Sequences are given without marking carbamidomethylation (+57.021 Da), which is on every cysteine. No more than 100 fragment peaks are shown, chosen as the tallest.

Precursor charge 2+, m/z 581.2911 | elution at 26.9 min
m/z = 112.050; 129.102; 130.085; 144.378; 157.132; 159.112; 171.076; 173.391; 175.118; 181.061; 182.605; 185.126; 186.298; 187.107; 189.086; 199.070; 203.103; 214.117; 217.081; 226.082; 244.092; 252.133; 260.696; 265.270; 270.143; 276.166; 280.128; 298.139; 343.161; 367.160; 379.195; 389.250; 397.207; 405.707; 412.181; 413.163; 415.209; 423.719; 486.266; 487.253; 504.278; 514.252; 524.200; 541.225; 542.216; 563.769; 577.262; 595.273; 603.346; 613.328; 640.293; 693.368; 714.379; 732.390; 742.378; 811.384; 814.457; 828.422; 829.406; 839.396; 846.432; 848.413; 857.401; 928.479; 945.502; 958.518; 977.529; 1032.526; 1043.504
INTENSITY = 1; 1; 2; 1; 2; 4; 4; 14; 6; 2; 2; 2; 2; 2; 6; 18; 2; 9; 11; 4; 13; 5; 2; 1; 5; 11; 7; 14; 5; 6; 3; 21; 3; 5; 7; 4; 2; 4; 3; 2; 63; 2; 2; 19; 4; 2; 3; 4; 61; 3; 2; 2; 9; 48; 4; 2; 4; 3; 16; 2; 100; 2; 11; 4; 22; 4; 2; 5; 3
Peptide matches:
- ESVNEVDLTR: 0.99
Modified residues: none | Formula: C47H80N14O20 | Calculated mass: 1160.5673 Da | Mass error: +0.3 ppm | Intensity explained: 80% | Backbone bonds with an ion: 9 of 9 | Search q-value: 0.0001 | Taxon: Ferrimicrobium acidiphilum | Precursor neutral mass: 1160.568 Da
Assigned peaks:
846.432 y7
504.278 y4
603.346 y5
732.390 y6
945.502 y8
389.250 y3
541.225 b5-H2O
199.070 b2-H2O
829.406 y7-NH3
298.139 b3-H2O
244.092 internal-NE
276.166 y2
217.081 b2
214.117 internal-VN
714.379 y6-H2O
412.181 b4-H2O
189.086 a2
175.118 y1
343.161 internal-VNE
1032.526 y9
423.719 y7++
928.479 y8-NH3
413.163 b4-NH3
159.112 internal-SV-CO
542.216 b5-NH3
226.082 internal-NE-H2O
828.422 y7-H2O
486.266 y4-H2O
487.253 y4-NH3
640.293 b6-H2O
187.107 internal-SV
415.209 y7-NH3++

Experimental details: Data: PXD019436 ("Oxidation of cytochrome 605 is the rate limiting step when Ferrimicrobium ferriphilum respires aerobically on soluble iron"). Taxonomy: Ferrimicrobium acidiphilum DSM 19497. Peptides were generated by digestion with trypsin. Instrument = Orbitrap Fusion; fragmentation = HCD.